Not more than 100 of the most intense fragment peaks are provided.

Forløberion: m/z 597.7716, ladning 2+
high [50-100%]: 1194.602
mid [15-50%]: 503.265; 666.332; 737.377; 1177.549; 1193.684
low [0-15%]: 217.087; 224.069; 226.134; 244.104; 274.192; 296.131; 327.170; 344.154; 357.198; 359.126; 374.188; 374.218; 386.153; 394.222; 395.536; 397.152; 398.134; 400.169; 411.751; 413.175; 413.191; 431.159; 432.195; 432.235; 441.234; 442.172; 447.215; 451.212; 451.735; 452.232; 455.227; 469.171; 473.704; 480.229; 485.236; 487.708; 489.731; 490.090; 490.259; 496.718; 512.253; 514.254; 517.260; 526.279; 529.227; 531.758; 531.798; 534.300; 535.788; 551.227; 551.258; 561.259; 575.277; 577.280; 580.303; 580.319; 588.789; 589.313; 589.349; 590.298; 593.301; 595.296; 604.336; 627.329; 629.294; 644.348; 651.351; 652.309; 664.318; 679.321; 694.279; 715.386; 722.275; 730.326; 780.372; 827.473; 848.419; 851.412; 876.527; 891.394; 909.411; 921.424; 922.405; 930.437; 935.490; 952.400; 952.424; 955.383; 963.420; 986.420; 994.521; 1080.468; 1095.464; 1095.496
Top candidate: VDENAYEQRA
P(correct): 0.90
Alternative assignments: nothing close
PTMs: none; Chemical formula: C49H75N15O20; Share of listed intensity explained: 19%; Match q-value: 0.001; Precursor neutral mass: 1193.529 Da; Residues the ladder does not order: D2-E3, Q8-A10
Peak labels:
- 344.154: b3
- 357.198: y3-NH3
- 374.218: y3
- 503.265: y4
- 529.227: b5
- 666.332: y5
- 737.377: y6
- 851.412: y7
- 963.420: y8-NH3
- 1095.464: y9

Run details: Sampled organism(s): Arabidopsis thaliana. Sample details: material: seedlings; time: 10 days; extract: anti-GFP immunoprecipitation. Enzymatic digestion was performed using trypsin. Note that the data were acquired on timsTOF Pro with CID fragmentation.